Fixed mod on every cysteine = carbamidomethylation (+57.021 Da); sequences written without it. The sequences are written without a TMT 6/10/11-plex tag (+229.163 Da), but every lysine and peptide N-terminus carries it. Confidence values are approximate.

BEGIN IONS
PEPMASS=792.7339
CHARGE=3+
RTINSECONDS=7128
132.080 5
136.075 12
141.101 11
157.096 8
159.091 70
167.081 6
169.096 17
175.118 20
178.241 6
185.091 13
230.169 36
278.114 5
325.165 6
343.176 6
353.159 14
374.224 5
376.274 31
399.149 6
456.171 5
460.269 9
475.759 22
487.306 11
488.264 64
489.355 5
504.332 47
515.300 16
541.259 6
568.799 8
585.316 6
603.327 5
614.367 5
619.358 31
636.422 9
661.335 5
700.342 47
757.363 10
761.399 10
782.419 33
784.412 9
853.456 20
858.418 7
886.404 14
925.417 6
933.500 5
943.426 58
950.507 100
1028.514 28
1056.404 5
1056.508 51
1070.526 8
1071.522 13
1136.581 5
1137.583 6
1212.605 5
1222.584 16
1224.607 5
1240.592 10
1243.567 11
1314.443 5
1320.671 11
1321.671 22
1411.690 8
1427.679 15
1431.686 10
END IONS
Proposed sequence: SGNPN[Deamidated]GEGLPSWPAYDQK [0.99]
Molecular formula: C100[13C]8H160N24[15N]2O34
Monoisotopic mass: 2375.1799 Da
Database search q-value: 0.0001
Measured neutral mass: 2375.180 Da
Order taken from the database: S1-G2, P10-S11
Fragment annotation: [(376.274, "y1"), (504.332, "y2"), (619.358, "y3"), (782.419, "y4"), (853.456, "y5"), (950.507, "y6"), (475.759, "y6^2+"), (1136.581, "y7"), (568.799, "y7^2+"), (1320.671, "y9"), (374.224, "b2"), (488.264, "b3"), (585.316, "b4"), (700.342, "b5"), (757.363, "b6"), (886.404, "b7"), (943.426, "b8"), (1056.508, "b9"), (1240.592, "b11"), (487.306, "y2-NH3"), (925.417, "b8-H2O"), (1222.584, "b11-H2O"), (460.269, "a3"), (1028.514, "a9"), (1212.605, "a11"), (141.101, "internal-PA-CO"), (157.096, "internal-PS-CO"), (167.081, "internal-PS-H2O"), (169.096, "internal-PA"), (185.091, "internal-PS"), (399.149, "internal-PN[Deamidated]GE"), (456.171, "internal-PN[Deamidated]GEG"), (136.075, "imm(Y)"), (159.091, "imm(W)"), (230.169, "whole tag"), (1137.583, "y7 13C")]

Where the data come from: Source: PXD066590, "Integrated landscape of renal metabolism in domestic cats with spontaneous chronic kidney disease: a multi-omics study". Species sampled: Felis catus. Sample conditions: material: kidney cortex. Protein digestion was performed with trypsin. These spectra were measured on Orbitrap Fusion Lumos.